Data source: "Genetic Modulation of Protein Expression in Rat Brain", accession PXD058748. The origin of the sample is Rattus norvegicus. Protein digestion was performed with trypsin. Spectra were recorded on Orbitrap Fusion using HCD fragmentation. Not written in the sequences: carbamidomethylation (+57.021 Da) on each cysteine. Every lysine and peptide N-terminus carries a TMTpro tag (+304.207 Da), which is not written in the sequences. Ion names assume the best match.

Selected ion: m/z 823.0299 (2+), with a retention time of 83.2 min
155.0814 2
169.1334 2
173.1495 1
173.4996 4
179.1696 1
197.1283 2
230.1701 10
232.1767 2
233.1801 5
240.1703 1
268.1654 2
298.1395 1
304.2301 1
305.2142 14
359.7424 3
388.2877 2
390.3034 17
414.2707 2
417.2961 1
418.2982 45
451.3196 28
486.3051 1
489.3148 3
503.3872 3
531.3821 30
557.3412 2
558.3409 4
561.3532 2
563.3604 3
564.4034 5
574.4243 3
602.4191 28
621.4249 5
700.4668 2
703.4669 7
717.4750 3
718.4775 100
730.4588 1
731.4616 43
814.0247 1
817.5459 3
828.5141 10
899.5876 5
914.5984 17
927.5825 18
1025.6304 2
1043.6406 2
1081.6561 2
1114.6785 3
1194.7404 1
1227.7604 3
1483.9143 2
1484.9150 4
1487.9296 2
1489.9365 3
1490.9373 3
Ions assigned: 451.3196 [y1 +K] | 564.4034 [y2 +I] | 621.4249 [y3 +G] | 718.4775 [y4 +P] | 817.5459 [y5 +V] | 914.5984 [y6 +P] | 1043.6406 [y7 +E] | 1114.6785 [y8 +A] | 1227.7604 [y9 +L] | 418.2982 [b1 +L] | 531.3821 [b2 +L] | 602.4191 [b3 +A] | 731.4616 [b4 +E] | 828.5141 [b5 +P] | 927.5825 [b6 +V] | 1081.6561 [b8 +PG] | 1194.7404 [b9 +I] | 700.4668 [y4-H2O] | 1025.6304 [y7-H2O] | 390.3034 [a1] | 503.3872 [a2] | 574.4243 [a3] | 703.4669 [a4] | 899.5876 [a6] | 814.0247 [p-H2O++] | 155.0814 [int(PG)] | 169.1334 [int(PV-CO)] | 197.1283 [int(PV)] | 268.1654 [int(PGI)] | 298.1395 [int(AEP)] | 305.2142 [cleaved tag]
Likeliest peptide: LLAEPVPGIK
Estimated probability: 99%
Calculated mass: 1644.0471 Da
Matched intensity: 86%
Bond coverage: 9 of 9
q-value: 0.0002
Precursor neutral mass: 1644.045 Da
Order taken from the database: none